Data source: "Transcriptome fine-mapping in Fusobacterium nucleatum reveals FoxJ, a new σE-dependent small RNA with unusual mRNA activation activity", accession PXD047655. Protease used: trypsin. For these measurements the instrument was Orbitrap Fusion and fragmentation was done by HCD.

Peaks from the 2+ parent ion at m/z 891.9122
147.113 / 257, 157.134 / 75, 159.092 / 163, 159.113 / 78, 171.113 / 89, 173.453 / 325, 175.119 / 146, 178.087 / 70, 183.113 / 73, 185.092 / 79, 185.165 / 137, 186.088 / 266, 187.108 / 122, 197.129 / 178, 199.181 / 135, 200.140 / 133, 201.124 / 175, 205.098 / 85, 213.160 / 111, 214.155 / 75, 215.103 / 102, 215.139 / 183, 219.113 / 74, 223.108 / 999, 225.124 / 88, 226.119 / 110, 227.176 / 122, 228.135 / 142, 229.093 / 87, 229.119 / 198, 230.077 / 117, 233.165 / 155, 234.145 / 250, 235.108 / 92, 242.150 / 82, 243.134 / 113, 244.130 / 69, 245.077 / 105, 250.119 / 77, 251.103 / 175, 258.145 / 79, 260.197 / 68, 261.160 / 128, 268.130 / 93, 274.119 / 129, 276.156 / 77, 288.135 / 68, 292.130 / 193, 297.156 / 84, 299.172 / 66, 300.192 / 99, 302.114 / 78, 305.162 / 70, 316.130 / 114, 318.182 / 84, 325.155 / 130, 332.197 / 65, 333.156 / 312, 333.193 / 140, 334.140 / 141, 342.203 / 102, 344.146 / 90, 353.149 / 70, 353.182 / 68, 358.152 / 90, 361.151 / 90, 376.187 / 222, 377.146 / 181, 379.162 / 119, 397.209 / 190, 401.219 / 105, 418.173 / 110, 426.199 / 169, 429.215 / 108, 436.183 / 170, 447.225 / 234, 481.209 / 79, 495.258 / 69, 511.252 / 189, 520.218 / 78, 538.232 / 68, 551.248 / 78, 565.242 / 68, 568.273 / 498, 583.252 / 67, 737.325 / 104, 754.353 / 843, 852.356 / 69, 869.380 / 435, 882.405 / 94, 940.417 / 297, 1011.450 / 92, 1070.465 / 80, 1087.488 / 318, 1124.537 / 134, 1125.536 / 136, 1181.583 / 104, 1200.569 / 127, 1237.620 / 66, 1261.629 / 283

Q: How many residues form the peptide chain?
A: Residues: 15.

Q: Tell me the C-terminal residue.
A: K = lysine.

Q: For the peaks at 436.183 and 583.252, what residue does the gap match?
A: A gap of 147.069 fits phenylalanine (F), residue mass 147.068.

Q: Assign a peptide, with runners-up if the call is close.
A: SYQGFIFAN[+0.9840]WGNYSK [almost certain]

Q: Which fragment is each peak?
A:
223.108,a2+
754.353,y6+
568.273,y5+
869.380,y7+
1087.488,y9+
333.156,int(QGF)
940.417,y8+
147.113,y1+
234.145,y2+
447.225,int(IFAN[+0.9840])
397.209,y3+
511.252,y4+
251.103,b2+
436.183,b4+
159.092,imm. W
334.140,int(FAN[+0.9840])
1200.569,y10+
379.162,b3+
418.173,b4-H2O+
737.325,y6-NH3+
1011.450,b9-H2O+
358.152,int(WGN)
361.151,b3-H2O+
318.182,int(GFI)
1070.465,y9-NH3+
551.248,y5-NH3+
520.218,int(FAN[+0.9840]W)
852.356,y7-NH3+
565.242,b5-H2O+
583.252,b5+
332.197,int(IFA)